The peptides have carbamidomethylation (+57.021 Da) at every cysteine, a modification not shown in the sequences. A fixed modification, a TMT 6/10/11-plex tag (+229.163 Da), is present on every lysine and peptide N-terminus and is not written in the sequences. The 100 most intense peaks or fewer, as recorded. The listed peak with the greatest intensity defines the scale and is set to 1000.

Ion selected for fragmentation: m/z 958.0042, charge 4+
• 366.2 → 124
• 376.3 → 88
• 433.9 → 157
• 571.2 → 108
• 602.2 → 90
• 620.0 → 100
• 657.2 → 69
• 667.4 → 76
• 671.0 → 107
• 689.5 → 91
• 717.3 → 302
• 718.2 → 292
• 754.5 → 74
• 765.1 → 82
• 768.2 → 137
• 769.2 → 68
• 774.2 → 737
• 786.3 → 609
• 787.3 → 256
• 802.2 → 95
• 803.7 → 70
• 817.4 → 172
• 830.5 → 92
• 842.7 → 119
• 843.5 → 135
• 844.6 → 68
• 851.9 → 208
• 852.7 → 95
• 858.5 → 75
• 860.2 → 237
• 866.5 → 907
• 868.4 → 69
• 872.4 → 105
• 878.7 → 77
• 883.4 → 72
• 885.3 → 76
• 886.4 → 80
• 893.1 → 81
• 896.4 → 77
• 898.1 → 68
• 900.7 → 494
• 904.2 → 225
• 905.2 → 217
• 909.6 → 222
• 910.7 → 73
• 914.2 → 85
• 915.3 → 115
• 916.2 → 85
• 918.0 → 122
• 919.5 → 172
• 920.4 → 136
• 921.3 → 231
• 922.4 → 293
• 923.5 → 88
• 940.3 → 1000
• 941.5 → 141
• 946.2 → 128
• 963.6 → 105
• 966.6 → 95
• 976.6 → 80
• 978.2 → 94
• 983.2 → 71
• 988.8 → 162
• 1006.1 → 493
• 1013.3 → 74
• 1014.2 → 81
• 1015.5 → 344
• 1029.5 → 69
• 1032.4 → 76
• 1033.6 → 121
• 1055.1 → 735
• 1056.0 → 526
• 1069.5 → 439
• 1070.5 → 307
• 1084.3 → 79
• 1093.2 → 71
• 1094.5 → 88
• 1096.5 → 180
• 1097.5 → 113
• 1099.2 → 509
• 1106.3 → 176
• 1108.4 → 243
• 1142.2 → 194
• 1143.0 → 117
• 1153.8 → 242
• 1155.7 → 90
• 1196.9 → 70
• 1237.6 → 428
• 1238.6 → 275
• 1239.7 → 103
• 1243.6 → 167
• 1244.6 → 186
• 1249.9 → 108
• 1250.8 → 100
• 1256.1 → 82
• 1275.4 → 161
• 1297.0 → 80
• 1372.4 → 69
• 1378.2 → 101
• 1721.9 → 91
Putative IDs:
1) ILDPNTGEPAPVLSSPPPADVSTFLAFPS[+79.9663]PEK 80%
2) ILDPNTGEPAPVLSS[+79.9663]PPPADVSTFLAFPSPEK 5%
The peaks do not settle the modification site.
Source protein: Ran GTPase-activating protein 1 (RANGAP1, P46060)
Protein positions: 414-445
Taxon: Homo sapiens
Peak identities (best match):
376.3: y1
433.9: y5++
571.2: b3
602.2: y3
717.3: b12++
866.5: y5
883.4: b6
900.7: b16-H2O++
909.6: b16++ or y14++
922.4: b7-H2O
940.3: b7
1013.3: y6
1055.1: y17++
1069.5: b8
1070.5: b8 isotope
1084.3: y7
1093.2: y19-H3PO4++
1142.2: y19++
1237.6: b10
1238.6: b10 isotope
1243.6: b23++
1297.0: y22++

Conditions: The sample was obtained from Homo sapiens. Experimental condition: strain: HEK293T; material: cells; extract: phosphopeptide enrichment (Fe-NTA); fraction: 1. The proteins had been digested by trypsin. Instrument used: Orbitrap Fusion Lumos. Fragmentation used: CID. MS2 resolution: low (0.5 m/z tolerance).